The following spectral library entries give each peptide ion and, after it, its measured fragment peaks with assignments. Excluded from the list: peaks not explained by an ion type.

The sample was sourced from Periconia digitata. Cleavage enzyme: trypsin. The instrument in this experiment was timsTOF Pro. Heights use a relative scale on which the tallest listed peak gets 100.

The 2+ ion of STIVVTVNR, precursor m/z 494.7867
284.154	7	b3-18
302.168	2	b3
388.232	3	y3
401.235	5	b4
451.273	1	y8^2
485.785	1	precursor-18^2
489.272	27	y4
500.308	1	b5
570.329	1	y5-18
571.319	3	y5-17
588.340	82	y5
669.394	2	y6-18
687.409	100	y6
782.483	1	y7-18
800.492	40	y7
901.541	1	y8
Match confidence: firm

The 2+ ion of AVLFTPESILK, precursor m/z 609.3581
284.192	2	b3
362.204	7	internal LFT
373.283	3	y3
394.231	3	y7^2
460.315	2	y4
514.298	2	b5-18
515.301	6	y9-18^2
515.795	10	y9-17^2
524.301	4	y9^2
532.308	2	b5
540.300	4	internal PESIL
573.830	3	y10^2
600.850	3	precursor-17^2
668.395	5	y6-18
686.403	81	y6
769.431	2	y7-18
770.422	5	y7-17
787.454	86	y7
916.508	5	y8-18
934.519	100	y8
1029.590	9	y9-18
1047.603	64	y9
Match confidence: firm

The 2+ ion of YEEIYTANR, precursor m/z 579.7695
265.116	5	a2
289.163	1	y2
293.108	10	b2
343.166	1	y3-17
360.196	5	y3
394.159	2	a3
422.153	21	b3
424.715	1	y7-18^2
444.211	2	y4-17
461.240	19	y4
507.240	2	a4
535.237	4	b4
606.292	2	y5-18
607.279	4	y5-17
624.303	96	y5
670.305	3	a5
698.296	2	b5
719.380	3	y6-18
737.386	43	y6
848.417	11	y7-18
866.430	100	y7
977.461	9	y8-18
995.475	19	y8
1158.536	12	precursor
Match confidence: firm

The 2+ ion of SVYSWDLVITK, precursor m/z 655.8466
248.154	4	y2
251.102	2	internal YS
350.168	6	b3
361.245	5	y3
389.142	4	internal SWD
419.183	6	b4-18
437.199	3	b4
460.305	8	y4
514.259	4	internal WDLV
573.386	7	y5
605.264	4	b5-18
688.418	40	y6
833.383	2	b7-18
874.498	67	y7
922.456	3	a8
950.476	2	b8
961.533	74	y8
1106.586	7	y9-18
1107.562	3	y9-17
1124.590	100	y9
Match confidence: firm